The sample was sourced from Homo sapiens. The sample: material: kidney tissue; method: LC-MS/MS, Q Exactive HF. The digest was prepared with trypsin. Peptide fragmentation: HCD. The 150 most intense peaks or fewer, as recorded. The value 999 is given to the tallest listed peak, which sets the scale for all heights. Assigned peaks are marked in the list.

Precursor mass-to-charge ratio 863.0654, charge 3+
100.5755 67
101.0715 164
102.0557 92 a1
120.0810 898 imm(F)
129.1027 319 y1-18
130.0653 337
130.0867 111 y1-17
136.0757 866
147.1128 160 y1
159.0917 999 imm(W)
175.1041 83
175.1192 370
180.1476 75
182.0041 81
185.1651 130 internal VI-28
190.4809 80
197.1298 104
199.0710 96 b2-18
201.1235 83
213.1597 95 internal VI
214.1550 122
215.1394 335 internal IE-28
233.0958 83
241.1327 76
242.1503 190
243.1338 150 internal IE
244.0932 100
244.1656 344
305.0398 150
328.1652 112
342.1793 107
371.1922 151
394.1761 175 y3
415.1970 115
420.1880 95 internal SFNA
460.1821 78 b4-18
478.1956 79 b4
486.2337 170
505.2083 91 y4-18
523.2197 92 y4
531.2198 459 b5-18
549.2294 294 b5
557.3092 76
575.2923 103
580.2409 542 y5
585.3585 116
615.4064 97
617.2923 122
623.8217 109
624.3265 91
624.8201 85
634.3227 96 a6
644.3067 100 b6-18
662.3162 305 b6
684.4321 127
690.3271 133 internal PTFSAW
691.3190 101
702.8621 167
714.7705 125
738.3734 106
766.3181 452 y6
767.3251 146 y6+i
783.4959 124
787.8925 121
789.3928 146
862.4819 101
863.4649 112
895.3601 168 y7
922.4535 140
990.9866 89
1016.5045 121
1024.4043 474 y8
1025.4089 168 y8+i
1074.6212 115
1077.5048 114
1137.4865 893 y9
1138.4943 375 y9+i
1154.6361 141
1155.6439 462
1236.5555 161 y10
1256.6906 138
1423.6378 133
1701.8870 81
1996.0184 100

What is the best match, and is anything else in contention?
ESFNAIPTFSAWVIEEWGEC(+57.02)SK - almost certain

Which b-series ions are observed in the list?
b4, b5 and b6.

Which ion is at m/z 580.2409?
The annotation at m/z 580.2409 is y5, which stands for the last 5 residues (GECSK), charge 1+.